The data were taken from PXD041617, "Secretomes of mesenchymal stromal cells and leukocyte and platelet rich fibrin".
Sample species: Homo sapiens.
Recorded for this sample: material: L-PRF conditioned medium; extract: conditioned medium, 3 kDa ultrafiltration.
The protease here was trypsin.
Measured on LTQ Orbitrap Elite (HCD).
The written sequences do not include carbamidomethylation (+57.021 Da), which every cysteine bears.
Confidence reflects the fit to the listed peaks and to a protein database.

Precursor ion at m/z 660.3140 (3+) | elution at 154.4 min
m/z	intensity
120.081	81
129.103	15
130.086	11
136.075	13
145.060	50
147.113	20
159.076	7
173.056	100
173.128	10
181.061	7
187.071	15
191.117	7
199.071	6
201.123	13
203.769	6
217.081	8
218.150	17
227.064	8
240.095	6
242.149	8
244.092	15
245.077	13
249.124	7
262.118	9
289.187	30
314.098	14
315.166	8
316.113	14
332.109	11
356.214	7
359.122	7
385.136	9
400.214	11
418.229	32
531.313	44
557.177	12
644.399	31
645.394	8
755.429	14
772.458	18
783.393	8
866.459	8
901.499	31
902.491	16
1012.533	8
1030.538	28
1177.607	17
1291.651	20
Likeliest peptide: (carb)-EADESLNFEEQILEAAK
Reliability: 90%
Could also be: -
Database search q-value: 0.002
Source protein: Talin-1 (TLN1, Q9Y490)
Observed mass: 1977.920 Da
Order not fixed by the main ion series: E4-L6
Ions assigned:
120.081	81	imm F
129.103	15	y1-H2O
130.086	11	y1-NH3
136.075	13	?
145.060	50	a1
147.113	20	y1
159.076	7	int(AD-CO)
173.056	100	b1
173.128	10	?
181.061	7	?
187.071	15	int(AD)
191.117	7	?
199.071	6	int(ES-H2O)
201.123	13	y2-NH3
203.769	6	?
217.081	8	int(ES)
218.150	17	y2
227.064	8	int(DE-H2O)
240.095	6	?
242.149	8	int(QI)
244.092	15	b2
245.077	13	int(DE)
249.124	7	?
262.118	9	int(NF)
289.187	30	y3
314.098	14	int(DES-H2O)
315.166	8	int(SLN)
316.113	14	int(ADE)
332.109	11	int(DES)
356.214	7	?
359.122	7	b3
385.136	9	?
400.214	11	y4-H2O
418.229	32	y4
531.313	44	y5
557.177	12	?
644.399	31	y6
645.394	8	?
755.429	14	y7-NH3
772.458	18	y7
783.393	8	?
866.459	8	?
901.499	31	y8
902.491	16	?
1012.533	8	y9-H2O
1030.538	28	y9
1177.607	17	y10
1291.651	20	y11